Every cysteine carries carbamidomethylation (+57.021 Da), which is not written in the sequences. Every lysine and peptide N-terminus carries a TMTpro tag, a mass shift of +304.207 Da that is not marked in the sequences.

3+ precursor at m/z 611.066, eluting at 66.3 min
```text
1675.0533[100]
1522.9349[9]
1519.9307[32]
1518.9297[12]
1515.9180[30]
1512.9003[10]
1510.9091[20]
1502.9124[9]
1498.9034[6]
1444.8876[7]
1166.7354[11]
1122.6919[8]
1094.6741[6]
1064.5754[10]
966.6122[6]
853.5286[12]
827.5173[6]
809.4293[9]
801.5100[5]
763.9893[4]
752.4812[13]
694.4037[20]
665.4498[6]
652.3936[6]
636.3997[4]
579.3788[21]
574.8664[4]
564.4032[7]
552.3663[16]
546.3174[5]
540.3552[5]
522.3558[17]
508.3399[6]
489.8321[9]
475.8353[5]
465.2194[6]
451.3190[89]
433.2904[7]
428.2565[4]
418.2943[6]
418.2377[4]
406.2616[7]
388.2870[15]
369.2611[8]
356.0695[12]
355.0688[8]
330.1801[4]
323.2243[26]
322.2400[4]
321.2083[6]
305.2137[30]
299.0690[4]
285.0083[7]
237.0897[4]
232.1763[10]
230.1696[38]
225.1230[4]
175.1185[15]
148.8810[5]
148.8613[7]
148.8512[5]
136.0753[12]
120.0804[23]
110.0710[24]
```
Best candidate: KQLTSLTK (prob. 99%)
Mods: only the fixed ones | Monoisotopic mass: 1830.1760 Da | Explained intensity: 26% | Backbone bonds with an ion: 7 of 7 | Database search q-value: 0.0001 | From protein: Surfeit locus protein 2 (Surf2, P09926) | Position in protein: 230-237 | Organism: Mus musculus | Observed mass: 1830.176 Da | Order not fixed by the main ion series: none
Peak assignments: 305.2137 whole tag, 369.2611 b1++, 433.2904 b2++, 451.3190 y1, 489.8321 b3++, 540.3552 b4++, 552.3663 y2, 574.8664 b5-H2O++, 665.4498 y3, 752.4812 y4, 853.5286 y5, 966.6122 y6, 1094.6741 y7, 1166.7354 b5

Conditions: The sample was prepared from Mus musculus. Sample details: material: chondrocytes; extract: total protein (unenriched); fraction: 11. For digestion, trypsin was used. The instrument in this experiment was Orbitrap Fusion Lumos.